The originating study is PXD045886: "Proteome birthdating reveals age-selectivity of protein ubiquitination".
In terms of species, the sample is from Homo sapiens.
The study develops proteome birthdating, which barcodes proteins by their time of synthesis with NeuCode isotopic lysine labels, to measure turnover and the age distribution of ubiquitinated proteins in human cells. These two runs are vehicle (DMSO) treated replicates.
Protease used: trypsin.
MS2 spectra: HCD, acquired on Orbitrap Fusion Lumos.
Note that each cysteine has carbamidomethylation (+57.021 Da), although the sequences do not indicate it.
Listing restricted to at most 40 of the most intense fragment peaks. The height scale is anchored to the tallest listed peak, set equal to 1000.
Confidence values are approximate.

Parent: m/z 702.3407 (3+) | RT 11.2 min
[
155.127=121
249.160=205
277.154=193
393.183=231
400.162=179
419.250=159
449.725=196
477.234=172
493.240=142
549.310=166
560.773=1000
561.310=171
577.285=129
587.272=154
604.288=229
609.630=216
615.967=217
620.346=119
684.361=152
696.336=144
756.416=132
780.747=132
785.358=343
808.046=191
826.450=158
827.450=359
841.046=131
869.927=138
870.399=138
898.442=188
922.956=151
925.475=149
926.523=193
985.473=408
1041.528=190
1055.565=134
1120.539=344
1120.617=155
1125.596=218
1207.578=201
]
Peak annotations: 869.927 y15²⁺ | 696.336 prec-H2O³⁺
Potential peptides:
1. DNHTGFHTLNFTLVNCSK | 0.30